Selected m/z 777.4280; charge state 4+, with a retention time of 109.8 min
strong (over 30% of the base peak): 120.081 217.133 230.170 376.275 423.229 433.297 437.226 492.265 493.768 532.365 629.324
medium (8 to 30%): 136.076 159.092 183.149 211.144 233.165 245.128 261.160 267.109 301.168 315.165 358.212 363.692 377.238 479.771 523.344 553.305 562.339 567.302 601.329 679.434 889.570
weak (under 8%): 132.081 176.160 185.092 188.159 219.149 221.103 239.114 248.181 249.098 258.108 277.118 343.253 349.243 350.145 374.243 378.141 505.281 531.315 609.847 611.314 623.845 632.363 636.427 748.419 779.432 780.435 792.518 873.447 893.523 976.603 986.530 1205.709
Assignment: (tmt)-FDHPFLFIIFEEHTQSPIFVGK(tmt) (tentative) / (tmt)-FDHPFLFIIFEEHTQSPLFVGK(tmt) (tentative)
I/L variants: identical fragment masses.
Assignments (first sequence): {"immonium F": 120.081, "internal-PI-CO": 183.149, "internal-SP": 185.092, "internal-PI": 211.144, "internal-PF-CO": 217.133, "internal-HT-H2O": 221.103, "whole tag": 230.170, "internal-FL-CO": 233.165, "internal-HT": 239.114, "internal-PF": 245.128, "internal-EH-H2O": 249.098, "internal-FL": 261.160, "internal-EH": 267.109, "internal-FE": 277.118, "b3(2+)": 315.165, "a1": 349.243, "internal-DHP": 350.145, "internal-PFL": 358.212, "b4(2+)": 363.692, "internal-LFI": 374.243, "y1": 376.275, "b1": 377.238, "y2": 433.297, "b5(2+)": 437.226, "b2": 492.265, "b6(2+)": 493.768, "internal-PFLF": 505.281, "y3": 532.365, "b7(2+)": 567.302, "a3": 601.329, "b3-H2O": 611.314, "b8(2+)": 623.845, "b3": 629.324, "y4": 679.434, "y5": 792.518, "b5": 873.447, "y6": 889.570, "y7": 976.603, "b6": 986.530, "y9": 1205.709}

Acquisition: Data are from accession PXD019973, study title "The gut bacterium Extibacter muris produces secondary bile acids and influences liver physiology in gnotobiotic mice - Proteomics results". The sample material stems from Mus musculus. Recorded for this sample: material: liver. Digestion protease: trypsin. Mass spectrometer used: Q Exactive HF.